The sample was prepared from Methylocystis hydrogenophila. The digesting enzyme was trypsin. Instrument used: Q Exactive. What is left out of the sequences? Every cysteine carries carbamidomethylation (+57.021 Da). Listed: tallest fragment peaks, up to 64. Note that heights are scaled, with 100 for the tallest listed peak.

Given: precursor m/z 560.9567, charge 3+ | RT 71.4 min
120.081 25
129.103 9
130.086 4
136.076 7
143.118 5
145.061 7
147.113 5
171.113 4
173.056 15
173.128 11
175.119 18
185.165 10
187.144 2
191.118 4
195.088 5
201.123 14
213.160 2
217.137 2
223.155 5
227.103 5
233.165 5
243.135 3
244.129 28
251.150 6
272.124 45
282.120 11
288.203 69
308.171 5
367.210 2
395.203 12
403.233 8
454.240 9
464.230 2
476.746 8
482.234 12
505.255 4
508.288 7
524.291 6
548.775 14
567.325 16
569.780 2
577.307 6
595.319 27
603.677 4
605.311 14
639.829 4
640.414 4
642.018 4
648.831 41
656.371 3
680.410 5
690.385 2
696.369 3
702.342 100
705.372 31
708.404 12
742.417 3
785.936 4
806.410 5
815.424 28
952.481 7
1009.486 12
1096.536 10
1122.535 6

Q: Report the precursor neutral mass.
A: Taking the proton mass 1.00728 off the m/z and then multiplying by 3 gives 1679.848 Da.

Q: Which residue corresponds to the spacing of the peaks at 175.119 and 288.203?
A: The match is leucine or isoleucine (L/I): gap 113.084, residue mass 113.084.

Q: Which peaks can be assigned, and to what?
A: {"702.342": "y6", "288.203": "y2", "272.124": "b3", "648.831": "y12^2", "705.372": "y13^2", "815.424": "y7", "244.129": "a3", "175.119": "y1", "173.056": "b2", "548.775": "y10^2", "201.123": "IS internal", "605.311": "y11^2", "395.203": "LSGH internal", "173.128": "IS-CO internal", "282.120": "SGH internal", "185.165": "VI-CO internal", "1096.536": "y10", "403.233": "y3", "476.746": "y8^2", "145.061": "a2", "952.481": "y8", "251.150": "HL internal", "195.088": "GH internal", "223.155": "HL-CO internal", "308.171": "GHL internal", "505.255": "y9^2", "696.369": "y13-H2O^2", "213.160": "VI internal"}

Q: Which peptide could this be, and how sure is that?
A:
* DGVISLSGHLPSDDLR	high

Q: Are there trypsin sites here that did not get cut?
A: No, none.

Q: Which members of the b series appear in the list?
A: b2 and b3.

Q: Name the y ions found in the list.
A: y1, y2, y3, y6, y7, y8, y9, y10, y11, y12 and y13.